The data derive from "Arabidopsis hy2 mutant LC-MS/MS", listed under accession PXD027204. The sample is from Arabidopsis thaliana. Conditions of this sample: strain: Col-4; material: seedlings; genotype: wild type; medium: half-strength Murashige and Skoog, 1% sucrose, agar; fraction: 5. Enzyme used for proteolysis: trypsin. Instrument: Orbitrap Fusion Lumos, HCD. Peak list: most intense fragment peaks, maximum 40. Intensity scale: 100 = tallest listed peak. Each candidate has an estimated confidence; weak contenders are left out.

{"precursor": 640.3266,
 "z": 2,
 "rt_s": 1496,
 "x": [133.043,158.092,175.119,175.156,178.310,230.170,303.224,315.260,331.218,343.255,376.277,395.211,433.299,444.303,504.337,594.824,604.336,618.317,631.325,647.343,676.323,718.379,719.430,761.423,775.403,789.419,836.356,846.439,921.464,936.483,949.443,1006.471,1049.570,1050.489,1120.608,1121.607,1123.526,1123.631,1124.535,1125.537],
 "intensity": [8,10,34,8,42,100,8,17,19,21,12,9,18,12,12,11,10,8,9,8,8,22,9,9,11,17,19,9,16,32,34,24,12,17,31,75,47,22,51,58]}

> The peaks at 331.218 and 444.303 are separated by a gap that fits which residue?
The distance between the peaks is 113.085, which fits the residue mass of leucine or isoleucine (L/I), 113.084.

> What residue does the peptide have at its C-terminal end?
The residue is arginine (R).

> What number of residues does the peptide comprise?
9 residues long.

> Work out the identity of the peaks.
133.043 → imm. C(cam)
158.092 → y1-NH3
175.119 → y1
230.170 → tag ion
303.224 → a1
331.218 → b1
444.303 → b2
604.336 → b3
631.325 → precursor-H2O 2+
676.323 → y6
718.379 → b4
761.423 → a5
789.419 → b5
836.356 → y7
949.443 → b6
1006.471 → b7

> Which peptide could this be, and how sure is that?
(+229.16)-TLC(+57.02)NAC(+57.02)GVR
Probability: 0.99
Another precursor seems to contribute: (+229.16)-IGC(+57.02)SQAGK(+229.16) (2+, m/z 639.87): y1 376.277, y2 433.299, y3 504.337, b4 647.343, y5 719.430, b5 775.403, b6 846.439, y7 936.483